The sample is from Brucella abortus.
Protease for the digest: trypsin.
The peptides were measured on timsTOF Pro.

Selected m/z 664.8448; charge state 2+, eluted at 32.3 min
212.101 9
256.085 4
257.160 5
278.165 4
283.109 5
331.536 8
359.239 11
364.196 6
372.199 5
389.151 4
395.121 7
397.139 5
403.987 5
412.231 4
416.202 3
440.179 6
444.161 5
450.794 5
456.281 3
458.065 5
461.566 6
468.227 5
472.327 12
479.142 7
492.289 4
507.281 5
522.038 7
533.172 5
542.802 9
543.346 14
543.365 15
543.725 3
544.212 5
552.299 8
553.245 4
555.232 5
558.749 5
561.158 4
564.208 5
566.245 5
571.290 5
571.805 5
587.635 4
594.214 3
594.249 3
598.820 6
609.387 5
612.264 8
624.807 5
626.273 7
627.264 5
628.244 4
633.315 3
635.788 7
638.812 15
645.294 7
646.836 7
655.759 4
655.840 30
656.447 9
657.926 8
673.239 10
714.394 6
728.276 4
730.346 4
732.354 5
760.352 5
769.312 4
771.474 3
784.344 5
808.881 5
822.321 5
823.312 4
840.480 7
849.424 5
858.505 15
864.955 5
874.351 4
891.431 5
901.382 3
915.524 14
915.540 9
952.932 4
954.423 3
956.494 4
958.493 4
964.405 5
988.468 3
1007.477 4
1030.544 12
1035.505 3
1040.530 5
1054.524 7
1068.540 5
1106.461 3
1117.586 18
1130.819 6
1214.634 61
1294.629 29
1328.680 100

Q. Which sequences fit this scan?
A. NPSDGSDLALIAR (prob. 99%)

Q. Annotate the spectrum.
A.
ion	m/z
y3	359.239
y4	472.327
y5	543.365
y6	656.447
y7	771.474
y8	858.505
y9	915.524
y10	1030.544
y11	1117.586
y12	1214.634
b2	212.101
b7	673.239
y8-H2O	840.480
y12-H2O^2+	598.820
b4-NH3	397.139
b8-NH3	769.312
precursor-H2O^2+	655.840
precursor	1328.680

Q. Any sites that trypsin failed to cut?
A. None.

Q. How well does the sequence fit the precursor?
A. The error is +1.4 ppm, given a calculated m/z of 664.8439.

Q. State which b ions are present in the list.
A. b2 and b7.